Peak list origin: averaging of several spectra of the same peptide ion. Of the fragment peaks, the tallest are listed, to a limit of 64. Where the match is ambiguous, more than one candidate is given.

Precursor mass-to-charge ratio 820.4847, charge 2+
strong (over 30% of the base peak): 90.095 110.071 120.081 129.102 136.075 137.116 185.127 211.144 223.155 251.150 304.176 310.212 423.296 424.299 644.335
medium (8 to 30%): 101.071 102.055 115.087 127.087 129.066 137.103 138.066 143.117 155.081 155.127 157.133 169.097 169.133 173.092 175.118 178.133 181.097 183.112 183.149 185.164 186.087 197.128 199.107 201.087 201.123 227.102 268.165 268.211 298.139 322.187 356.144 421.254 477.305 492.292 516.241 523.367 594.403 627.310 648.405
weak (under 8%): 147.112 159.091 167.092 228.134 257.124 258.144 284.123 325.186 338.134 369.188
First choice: HLAVAVTPVAGQLDLK[+8.0142]
Reliability: good, 90%
Modified residues: a heavy SILAC label on K16 | Calculated mass: 1638.9548 Da | Protein match: Cys-tRNA(Pro)/Cys-tRNA(Cys) deacylase YbaK (ybaK, P0AAR3) | Location: 58-73 | Stretches of unproven order: H1-L2, V6-D14
Ion assignments: 101.071: imm. Q; 110.071: imm. H; 137.116: y1-H2O; 155.127: y1; 223.155: a2; 228.134: internal VAG; 251.150: b2; 257.124: internal AGQ; 268.165: internal PVA; 268.211: y2; 304.176: b3-H2O; 322.187: b3; 325.186: internal PVAG; 421.254: b4; 492.292: b5

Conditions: Species of origin: Escherichia coli. The fragments were produced by HCD.